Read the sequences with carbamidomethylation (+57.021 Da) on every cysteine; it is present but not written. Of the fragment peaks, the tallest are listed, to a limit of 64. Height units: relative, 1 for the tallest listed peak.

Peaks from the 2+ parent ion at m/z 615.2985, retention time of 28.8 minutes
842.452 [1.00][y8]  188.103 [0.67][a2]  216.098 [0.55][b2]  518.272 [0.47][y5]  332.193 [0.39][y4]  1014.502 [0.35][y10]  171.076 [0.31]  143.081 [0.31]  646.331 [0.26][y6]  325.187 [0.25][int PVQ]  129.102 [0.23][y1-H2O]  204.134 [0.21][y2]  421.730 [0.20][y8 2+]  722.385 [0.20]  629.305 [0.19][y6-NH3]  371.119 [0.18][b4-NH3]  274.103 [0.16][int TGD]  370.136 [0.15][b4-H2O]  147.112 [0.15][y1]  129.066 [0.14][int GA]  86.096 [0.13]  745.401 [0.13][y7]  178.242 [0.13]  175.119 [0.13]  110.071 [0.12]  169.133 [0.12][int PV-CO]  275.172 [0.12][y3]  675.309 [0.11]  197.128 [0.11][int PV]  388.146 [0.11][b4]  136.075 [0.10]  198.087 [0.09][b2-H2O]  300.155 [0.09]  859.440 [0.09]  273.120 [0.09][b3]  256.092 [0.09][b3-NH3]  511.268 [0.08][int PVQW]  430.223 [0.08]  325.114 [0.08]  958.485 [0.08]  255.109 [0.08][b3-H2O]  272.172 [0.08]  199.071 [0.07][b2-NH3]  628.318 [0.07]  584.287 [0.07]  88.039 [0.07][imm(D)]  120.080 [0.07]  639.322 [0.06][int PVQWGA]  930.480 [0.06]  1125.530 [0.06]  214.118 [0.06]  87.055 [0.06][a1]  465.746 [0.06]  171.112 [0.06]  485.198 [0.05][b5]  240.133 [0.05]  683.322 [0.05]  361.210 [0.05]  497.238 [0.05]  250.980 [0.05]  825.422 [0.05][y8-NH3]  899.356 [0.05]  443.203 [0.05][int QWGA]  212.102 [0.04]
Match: NTGDPVQWGAGK, probability 99%
Modifications: none; Elemental formula: C53H80N16O18; Calculated mass: 1228.5836 Da; Mass error: -1.0 ppm; Intensity explained: 71%; Observed mass: 1228.582 Da

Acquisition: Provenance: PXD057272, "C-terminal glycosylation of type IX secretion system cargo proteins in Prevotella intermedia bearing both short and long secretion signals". The sample comes from Prevotella intermedia ATCC 25611 = DSM 20706. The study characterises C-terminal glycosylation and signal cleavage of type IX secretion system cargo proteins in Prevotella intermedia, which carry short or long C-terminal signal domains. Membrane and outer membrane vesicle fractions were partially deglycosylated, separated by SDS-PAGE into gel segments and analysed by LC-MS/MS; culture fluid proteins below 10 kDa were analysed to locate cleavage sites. Experimental condition: strain: ATCC 25611; medium: brain-heart infusion and tryptic soy broth with hemin, vitamin K and cysteine; time: 24 h growth. Proteolysis was carried out with trypsin. Measurements were performed with Orbitrap Fusion Lumos as the instrument.